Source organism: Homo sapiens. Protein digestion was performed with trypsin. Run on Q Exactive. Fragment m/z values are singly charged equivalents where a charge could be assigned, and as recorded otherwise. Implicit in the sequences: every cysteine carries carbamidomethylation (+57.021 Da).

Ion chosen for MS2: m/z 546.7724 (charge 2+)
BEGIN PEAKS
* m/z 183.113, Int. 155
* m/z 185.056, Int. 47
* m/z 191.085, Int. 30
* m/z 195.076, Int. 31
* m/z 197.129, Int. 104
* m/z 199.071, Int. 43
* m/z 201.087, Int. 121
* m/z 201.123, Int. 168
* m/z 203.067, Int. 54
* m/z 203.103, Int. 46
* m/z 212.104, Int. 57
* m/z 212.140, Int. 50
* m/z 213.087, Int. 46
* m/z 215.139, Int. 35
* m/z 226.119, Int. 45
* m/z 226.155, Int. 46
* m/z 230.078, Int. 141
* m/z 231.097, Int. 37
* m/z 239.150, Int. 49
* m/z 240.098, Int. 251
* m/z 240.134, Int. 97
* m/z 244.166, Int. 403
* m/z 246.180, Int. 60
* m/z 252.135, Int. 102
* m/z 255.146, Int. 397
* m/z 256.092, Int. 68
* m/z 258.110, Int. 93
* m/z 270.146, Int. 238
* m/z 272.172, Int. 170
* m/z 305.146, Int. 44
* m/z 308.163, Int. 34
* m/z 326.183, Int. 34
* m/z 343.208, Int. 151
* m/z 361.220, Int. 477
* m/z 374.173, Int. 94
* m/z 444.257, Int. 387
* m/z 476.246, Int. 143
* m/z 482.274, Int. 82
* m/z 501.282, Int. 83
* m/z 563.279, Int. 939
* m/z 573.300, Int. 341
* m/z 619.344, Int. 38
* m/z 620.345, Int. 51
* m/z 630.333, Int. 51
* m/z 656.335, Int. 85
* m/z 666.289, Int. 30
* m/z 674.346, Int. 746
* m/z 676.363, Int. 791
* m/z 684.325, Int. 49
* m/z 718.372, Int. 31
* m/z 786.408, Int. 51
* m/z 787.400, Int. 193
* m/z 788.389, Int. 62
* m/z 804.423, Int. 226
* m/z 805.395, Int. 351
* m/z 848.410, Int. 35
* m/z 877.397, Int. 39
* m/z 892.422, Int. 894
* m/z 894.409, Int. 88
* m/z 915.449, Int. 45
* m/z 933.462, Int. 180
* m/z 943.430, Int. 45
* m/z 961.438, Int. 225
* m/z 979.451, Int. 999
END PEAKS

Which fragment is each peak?
y9 at 979.451, y8 at 892.422, y6 at 674.346, y2-NH3 at 255.146, y4 at 444.257, y7 at 805.395, y5 at 573.300, b3-H2O at 270.146, y9-H2O at 961.438, y2 at 272.172, b2 at 201.123, b2-H2O at 183.113, y3 at 343.208, y6-H2O at 656.335, internal TE-CO at 203.103, internal TE-H2O at 213.087, internal TE at 231.097, y3-NH3 at 326.183

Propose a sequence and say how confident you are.
ISSMTETAPR
Conf.: near certain
Other possibilities: none found

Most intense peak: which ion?
The m/z 979.451 peak is y9, meaning the last 9 residues (SSMTETAPR), charge 1+.

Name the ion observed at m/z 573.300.
The ion at m/z 573.300 is y5, corresponding to the last 5 residues (ETAPR), charge 1+.

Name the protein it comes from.
Isoform 4 of Host cell factor 1 (HCFC1, P51610-4), residues 1501 to 1510.